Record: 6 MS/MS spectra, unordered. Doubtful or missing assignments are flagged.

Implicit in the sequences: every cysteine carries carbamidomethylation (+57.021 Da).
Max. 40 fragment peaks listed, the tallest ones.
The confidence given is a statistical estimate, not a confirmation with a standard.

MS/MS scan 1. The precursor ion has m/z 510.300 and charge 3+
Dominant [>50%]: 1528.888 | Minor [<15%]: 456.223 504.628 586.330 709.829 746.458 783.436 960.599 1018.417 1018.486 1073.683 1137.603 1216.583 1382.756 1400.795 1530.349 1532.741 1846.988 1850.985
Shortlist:
1. RPSDIK(hib)FKPLNK (prob. 40%)
Precursor neutral mass: 1527.878 Da
Ion assignments:
mz,ion
746.458,y6+
960.599,y7+
1073.683,y8+
456.223,b4+
783.436,b6+
1382.756,b11+
586.330,y9-NH3++
504.628,precursor-NH3+++
1528.888,precursor+

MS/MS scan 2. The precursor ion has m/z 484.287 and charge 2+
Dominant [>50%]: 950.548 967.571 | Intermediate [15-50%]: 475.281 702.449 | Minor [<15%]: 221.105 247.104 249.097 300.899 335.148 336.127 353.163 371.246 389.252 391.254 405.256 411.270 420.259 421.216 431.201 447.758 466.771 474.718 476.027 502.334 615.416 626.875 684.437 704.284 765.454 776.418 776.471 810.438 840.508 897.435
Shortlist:
1. QHSLLK(hib)R (prob. 90%)
Precursor neutral mass: 966.559 Da
Ion assignments:
mz,ion
389.252,y2+
502.334,y3+
615.416,y4+
702.449,y5+
420.259,y6++
353.163,b3+
684.437,y5-H2O+
249.097,b2-NH3+
335.148,b3-H2O+
336.127,b3-NH3+
776.418,b6-NH3+
475.281,precursor-H2O++
967.571,precursor+

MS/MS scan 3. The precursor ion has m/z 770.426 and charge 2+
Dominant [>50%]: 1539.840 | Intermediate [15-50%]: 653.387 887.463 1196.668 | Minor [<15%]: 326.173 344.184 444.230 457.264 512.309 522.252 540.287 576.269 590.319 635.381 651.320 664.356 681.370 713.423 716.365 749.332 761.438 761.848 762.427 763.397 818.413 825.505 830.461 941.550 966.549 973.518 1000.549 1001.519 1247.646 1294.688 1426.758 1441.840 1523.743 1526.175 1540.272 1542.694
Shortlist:
1. LTEPVIPK(hib)DWQK (prob. 30%)
2. LTEPVIPKDWQK(hib) (prob. 10%)
Positional isomers that this scan does not fully resolve.
Precursor neutral mass: 1538.837 Da
Ion assignments, assuming the first:
mz,ion
887.463,y6+
444.230,y6++
1000.549,y7+
1196.668,y9+
1426.758,y11+
344.184,b3+
653.387,b6+
590.319,y9-NH3++
326.173,b3-H2O+
635.381,b6-H2O+
1539.840,precursor+

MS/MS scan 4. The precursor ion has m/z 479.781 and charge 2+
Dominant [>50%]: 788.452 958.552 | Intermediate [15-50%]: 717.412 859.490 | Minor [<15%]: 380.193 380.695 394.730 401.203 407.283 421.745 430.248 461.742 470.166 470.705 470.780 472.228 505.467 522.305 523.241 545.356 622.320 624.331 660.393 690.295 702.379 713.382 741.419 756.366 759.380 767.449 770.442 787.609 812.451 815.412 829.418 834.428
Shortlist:
1. LGENLK(hib)AK (prob. 65%)
2. LGENLKAK(hib) (prob. 20%)
Positional isomers that this scan does not fully resolve.
Precursor neutral mass: 957.547 Da
Ion assignments, assuming the first:
mz,ion
788.452,y6+
394.730,y6++
741.419,b6+
812.451,b7+
770.442,y6-H2O+
470.780,precursor-H2O++
958.552,precursor+

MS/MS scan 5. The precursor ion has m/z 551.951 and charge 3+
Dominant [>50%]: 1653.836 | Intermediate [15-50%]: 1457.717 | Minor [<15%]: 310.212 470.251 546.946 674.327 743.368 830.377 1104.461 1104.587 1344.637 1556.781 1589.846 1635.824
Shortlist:
1. PVILTYHDIGM(ox)NHK (prob. 90%)
Precursor neutral mass: 1652.831 Da
Ion assignments:
mz,ion
830.377,y7+
1344.637,y11+
1457.717,y12+
1556.781,y13+
310.212,b3+
470.251,b8++
1653.836,precursor+

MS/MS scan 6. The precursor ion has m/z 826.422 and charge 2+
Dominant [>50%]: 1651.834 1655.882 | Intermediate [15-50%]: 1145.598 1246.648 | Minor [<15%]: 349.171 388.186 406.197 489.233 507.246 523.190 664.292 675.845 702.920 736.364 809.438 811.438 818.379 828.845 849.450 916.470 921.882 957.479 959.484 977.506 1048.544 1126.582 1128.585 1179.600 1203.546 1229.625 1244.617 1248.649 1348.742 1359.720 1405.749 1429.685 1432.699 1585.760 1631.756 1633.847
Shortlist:
1. EYITPAQISK(hib)EMR (prob. 85%)
Precursor neutral mass: 1650.829 Da
Ion assignments:
mz,ion
736.364,y5+
849.450,y6+
977.506,y7+
1048.544,y8+
1145.598,y9+
1246.648,y10+
1359.720,y11+
406.197,b3+
507.246,b4+
916.470,b8+
1229.625,y10-NH3+
388.186,b3-H2O+
489.233,b4-H2O+
1651.834,precursor+

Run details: Origin (species): Mus musculus. The protein sample was treated with trypsin for digestion. Spectra were acquired on timsTOF Pro. These are deconvoluted peaks, so an ion of higher charge, the precursor included, can appear at its 1+ m/z.